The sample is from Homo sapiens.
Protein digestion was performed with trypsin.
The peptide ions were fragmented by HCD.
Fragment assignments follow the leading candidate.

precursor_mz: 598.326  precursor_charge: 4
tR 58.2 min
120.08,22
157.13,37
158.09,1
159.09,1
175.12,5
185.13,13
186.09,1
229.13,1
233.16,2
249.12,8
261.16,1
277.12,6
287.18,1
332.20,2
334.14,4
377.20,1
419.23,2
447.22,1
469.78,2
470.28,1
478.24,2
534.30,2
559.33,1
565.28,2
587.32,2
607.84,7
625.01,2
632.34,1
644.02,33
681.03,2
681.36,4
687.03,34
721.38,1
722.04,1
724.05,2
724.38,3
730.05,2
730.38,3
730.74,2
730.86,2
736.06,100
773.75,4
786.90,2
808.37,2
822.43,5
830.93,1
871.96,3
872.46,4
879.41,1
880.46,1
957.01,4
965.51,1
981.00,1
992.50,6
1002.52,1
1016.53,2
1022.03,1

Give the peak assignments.
175.12 [y_1+], 377.20 [y_3+], 478.24 [y_4+], 565.28 [y_5+], 808.37 [y_7+], 879.41 [y_8+], 992.50 [y_9+], 830.93 [y_15++], 587.32 [y_16+++], 625.01 [y_17+++], 965.51 [y_18++], 644.02 [y_18+++], 687.03 [y_19+++], 736.06 [y_20+++], 773.75 [y_21+++], 185.13 [b_2+], 332.20 [b_3+], 957.01 [b_18++], 158.09 [y_1-NH3+], 229.13 [y_2-NH3+], 786.90 [y_14-NH3++], 822.43 [y_15-NH3++], 871.96 [y_16-NH3++], 157.13 [a_2+], 233.16 [internal-LF-CO], 249.12 [internal-FE-CO], 261.16 [internal-LF], 277.12 [internal-FE], 334.14 [internal-FEG], 447.22 [internal-LFEG], 120.08 [immonium F], 159.09 [immonium W], 872.46 [y_16-NH3++ iso1]

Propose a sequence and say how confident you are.
- ALFEGLVAIGRRDLAGWSTMAR (prob. 0.99)

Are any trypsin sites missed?
Cleavage was missed after R11 and R12, for a total of 2.

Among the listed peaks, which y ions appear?
y1, y3, y4, y5, y7, y8, y9, y15, y16, y17, y18, y19, y20 and y21.